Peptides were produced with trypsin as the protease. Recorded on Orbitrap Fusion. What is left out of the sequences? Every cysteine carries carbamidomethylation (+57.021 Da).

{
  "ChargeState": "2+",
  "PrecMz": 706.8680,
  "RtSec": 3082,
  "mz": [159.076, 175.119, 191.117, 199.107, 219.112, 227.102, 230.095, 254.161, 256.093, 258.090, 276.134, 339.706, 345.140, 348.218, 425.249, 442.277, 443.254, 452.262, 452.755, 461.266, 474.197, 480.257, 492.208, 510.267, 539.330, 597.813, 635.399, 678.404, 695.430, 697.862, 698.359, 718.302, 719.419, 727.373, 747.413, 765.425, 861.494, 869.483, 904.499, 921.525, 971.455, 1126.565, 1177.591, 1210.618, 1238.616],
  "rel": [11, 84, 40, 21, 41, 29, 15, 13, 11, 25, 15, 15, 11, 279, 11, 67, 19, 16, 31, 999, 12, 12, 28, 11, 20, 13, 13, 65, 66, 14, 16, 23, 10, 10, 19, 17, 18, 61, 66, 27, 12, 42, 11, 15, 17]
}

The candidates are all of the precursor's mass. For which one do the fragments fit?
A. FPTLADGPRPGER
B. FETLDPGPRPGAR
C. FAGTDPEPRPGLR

C; FAGTDPEPRPGLR.

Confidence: 99%
Explained peaks: 159.076 [int GT], 175.119 [y1], 191.117 [a2], 199.107 [int PE-CO], 219.112 [b2], 227.102 [int PE], 254.161 [int PR], 276.134 [b3], 339.706 [y6-NH3²⁺], 345.140 [int AGTD], 348.218 [y6²⁺], 425.249 [y4-NH3], 442.277 [y4], 452.262 [y8-H2O²⁺], 452.755 [y8-NH3²⁺], 461.266 [y8²⁺], 474.197 [b5-H2O], 480.257 [int PEPR], 492.208 [b5], 510.267 [y9-NH3²⁺], 597.813 [y11²⁺], 678.404 [y6-NH3], 695.430 [y6], 697.862 [p-H2O²⁺], 698.359 [p-NH3²⁺], 718.302 [b7], 904.499 [y8-NH3], 921.525 [y8], 971.455 [b9], 1177.591 [y11-NH3], 1210.618 [a12], 1238.616 [b12]